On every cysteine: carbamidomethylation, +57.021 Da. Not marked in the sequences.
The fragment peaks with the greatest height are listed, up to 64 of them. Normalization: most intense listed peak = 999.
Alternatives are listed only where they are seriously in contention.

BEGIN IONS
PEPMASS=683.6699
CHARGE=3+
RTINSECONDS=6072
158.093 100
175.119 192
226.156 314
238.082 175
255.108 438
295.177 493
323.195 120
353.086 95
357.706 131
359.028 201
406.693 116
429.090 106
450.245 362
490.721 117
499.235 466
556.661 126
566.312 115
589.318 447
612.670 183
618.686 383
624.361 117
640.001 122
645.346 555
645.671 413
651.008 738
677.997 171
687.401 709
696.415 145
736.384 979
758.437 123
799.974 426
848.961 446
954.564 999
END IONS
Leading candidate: NAS[+79.9663]PKPPRS[+79.9663]PVLEVLER 90%
Elemental formula: C83H143N25O31P2
Mass error: +1.1 ppm
Bond coverage: 5 of 16
Explained peaks: 954.564 [y_8], 736.384 [y_12++], 651.008 [precursor-H3PO4+++], 687.401 [y_12-H3PO4++], 499.235 [b_9-H3PO4++], 848.961 [y_14++], 255.108 [b_3-H3PO4], 799.974 [y_14-H3PO4++], 226.156 [internal-PK], 175.119 [y_1], 677.997 [precursor-NH3+++], 758.437 [y_6], 566.312 [y_14+++], 158.093 [a_2], 353.086 [b_3]

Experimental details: The sample derives from Caenorhabditis elegans. Recorded for this sample: material: whole animals, neuronal proteins labelled by TurboID; genotype: pkc-1(nj3) loss of function; pan-neuronal TurboID; time: young adult; extract: streptavidin-enriched proteins, phosphopeptides. The digest was prepared with trypsin. Note that the data were acquired on Q Exactive HF with HCD fragmentation.